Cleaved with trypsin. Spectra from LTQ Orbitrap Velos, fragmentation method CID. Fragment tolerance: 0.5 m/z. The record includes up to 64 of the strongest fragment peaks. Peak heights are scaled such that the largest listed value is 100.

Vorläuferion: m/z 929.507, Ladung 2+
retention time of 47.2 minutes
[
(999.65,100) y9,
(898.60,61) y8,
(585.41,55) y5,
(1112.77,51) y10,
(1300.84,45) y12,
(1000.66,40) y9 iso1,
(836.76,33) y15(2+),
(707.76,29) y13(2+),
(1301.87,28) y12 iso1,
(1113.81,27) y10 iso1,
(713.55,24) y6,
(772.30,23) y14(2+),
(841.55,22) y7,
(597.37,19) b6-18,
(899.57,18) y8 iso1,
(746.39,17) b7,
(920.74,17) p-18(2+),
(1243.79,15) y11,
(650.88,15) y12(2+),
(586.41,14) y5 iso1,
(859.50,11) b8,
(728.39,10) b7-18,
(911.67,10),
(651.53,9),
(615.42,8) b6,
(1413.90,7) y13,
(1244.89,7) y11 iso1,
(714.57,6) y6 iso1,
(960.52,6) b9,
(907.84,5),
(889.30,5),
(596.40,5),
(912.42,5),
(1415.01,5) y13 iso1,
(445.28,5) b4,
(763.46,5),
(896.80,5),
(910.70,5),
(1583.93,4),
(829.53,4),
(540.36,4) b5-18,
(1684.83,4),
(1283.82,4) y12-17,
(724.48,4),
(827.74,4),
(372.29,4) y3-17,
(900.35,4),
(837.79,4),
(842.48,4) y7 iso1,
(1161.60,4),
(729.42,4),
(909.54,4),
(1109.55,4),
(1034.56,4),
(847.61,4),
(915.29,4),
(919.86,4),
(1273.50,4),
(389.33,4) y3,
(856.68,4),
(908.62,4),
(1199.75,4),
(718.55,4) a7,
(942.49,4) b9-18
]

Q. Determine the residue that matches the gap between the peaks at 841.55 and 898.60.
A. The gap comes to 57.05. The residue that fits is glycine (G), residue mass 57.02.

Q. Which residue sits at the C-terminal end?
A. It is arginine (R).

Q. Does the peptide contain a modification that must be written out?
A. None to report.

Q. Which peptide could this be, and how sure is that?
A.
1. SVEELGMITGQKPVITR, near certain, 99%

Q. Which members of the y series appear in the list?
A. y3, y5, y6, y7, y8, y9, y10, y11, y12, y13, y14 and y15.